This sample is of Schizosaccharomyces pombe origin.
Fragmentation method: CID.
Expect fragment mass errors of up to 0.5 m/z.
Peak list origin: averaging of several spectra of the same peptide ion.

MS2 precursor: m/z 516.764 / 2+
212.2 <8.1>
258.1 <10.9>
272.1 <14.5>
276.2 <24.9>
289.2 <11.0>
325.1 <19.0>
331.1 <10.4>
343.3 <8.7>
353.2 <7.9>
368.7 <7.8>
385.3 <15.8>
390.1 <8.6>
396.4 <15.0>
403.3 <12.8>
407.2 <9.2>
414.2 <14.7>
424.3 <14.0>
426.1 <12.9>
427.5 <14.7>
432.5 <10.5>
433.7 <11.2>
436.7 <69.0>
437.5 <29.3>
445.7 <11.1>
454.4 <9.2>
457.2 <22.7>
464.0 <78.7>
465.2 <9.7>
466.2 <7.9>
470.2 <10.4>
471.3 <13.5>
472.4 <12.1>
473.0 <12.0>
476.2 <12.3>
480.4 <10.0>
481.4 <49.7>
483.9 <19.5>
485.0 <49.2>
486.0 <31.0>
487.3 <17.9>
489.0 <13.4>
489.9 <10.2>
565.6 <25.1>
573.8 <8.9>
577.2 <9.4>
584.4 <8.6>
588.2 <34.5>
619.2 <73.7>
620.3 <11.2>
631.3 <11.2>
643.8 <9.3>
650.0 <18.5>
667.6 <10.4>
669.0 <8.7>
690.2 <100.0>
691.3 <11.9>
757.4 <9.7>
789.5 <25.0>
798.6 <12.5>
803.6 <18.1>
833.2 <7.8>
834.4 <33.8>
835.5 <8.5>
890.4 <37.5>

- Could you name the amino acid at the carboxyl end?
  Lysine (K)

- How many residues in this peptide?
  Length: 10 residues.

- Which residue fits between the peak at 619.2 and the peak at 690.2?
  The spacing comes out at 71.0. That corresponds to alanine (A), residue mass 71.0.

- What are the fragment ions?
  b3-H2O = 212.2 | y2-H2O = 258.1 | y2 = 276.2 | b4-H2O = 325.1 | b4 = 343.3 | b5 = 414.2 | y8²⁺ = 445.7 | y9²⁺ = 481.4 | y5 = 619.2 | y5 isotope = 620.3 | y6 = 690.2 | y6 isotope = 691.3 | b8 = 757.4 | y8 = 890.4

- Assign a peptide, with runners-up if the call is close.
  AASIAVEDEK
Conf.: firm, 99%

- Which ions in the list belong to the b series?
  b4, b5 and b8.